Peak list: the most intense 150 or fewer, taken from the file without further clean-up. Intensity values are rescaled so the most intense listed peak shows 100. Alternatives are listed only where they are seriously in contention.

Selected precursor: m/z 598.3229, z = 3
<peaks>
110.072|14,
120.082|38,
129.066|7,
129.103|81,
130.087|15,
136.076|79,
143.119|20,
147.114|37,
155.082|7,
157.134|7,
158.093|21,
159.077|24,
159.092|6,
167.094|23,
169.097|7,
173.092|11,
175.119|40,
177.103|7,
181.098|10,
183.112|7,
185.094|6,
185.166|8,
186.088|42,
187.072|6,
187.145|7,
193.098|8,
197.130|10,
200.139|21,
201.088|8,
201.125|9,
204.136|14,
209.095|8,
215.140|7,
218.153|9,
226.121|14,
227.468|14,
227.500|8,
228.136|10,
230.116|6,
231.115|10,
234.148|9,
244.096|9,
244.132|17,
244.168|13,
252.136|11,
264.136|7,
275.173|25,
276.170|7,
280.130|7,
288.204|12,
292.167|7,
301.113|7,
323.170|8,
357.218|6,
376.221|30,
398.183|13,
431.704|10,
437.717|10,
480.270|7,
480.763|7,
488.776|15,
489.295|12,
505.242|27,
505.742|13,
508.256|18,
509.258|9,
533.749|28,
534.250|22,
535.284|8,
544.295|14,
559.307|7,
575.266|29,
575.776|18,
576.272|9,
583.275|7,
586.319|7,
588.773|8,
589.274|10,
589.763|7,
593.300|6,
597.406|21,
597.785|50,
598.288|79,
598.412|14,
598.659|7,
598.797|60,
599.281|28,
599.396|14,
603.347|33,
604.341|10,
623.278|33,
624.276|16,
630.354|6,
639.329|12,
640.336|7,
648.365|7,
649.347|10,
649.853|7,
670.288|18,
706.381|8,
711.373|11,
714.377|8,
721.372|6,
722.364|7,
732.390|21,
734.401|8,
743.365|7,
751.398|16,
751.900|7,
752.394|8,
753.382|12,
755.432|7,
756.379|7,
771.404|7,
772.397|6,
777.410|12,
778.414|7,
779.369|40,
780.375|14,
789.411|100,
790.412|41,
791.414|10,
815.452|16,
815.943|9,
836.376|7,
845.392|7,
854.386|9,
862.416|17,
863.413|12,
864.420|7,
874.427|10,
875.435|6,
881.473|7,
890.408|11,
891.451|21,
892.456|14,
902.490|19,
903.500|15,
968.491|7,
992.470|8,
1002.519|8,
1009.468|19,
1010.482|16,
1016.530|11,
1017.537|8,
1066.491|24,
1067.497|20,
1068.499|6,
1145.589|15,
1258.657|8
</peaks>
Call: YKDKIENLGENLTGAK
Posterior probability: 0.99
Modified residues: none; Chemical formula: C78H129N21O27; Calculated mass: 1791.9367 Da; Error: +5.7 ppm; Backbone bonds with an ion: 14 of 15; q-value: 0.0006; Neutral mass: 1791.947 Da; Order taken from the database: D3-K4
Fragment annotation:
m/z 789.411: y8
m/z 129.103: y1-18
m/z 136.076: imm Y
m/z 790.412: y8+i
m/z 147.114: y1
m/z 603.347: y6
m/z 376.221: y4
m/z 275.173: y3
m/z 732.390: y7
m/z 200.139: y2-18
m/z 891.451: b7
m/z 902.490: y9
m/z 751.398: y14^2
m/z 815.452: y15^2
m/z 1145.589: y11
m/z 130.087: y1-17
m/z 903.500: y9+i
m/z 892.456: b7+i
m/z 489.295: y5
m/z 777.410: b6
m/z 1016.530: y10
m/z 791.414: y8+2i
m/z 437.717: b7-17^2
m/z 874.427: b7-17
m/z 201.125: y2-17
m/z 218.153: y2
m/z 1017.537: y10+i
m/z 535.284: b4
m/z 1258.657: y12
m/z 714.377: y7-18
m/z 292.167: b2
m/z 301.113: internal GEN
m/z 771.404: y8-18
m/z 586.319: y6-17
m/z 648.365: b5
m/z 778.414: b6+i
m/z 751.900: y14^2+i
m/z 630.354: b5-18
m/z 772.397: y8-17
m/z 875.435: b7-17+i
m/z 230.116: internal TGA

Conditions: The digesting enzyme was trypsin. Mass spectrometer Q Exactive HF, fragmentation HCD.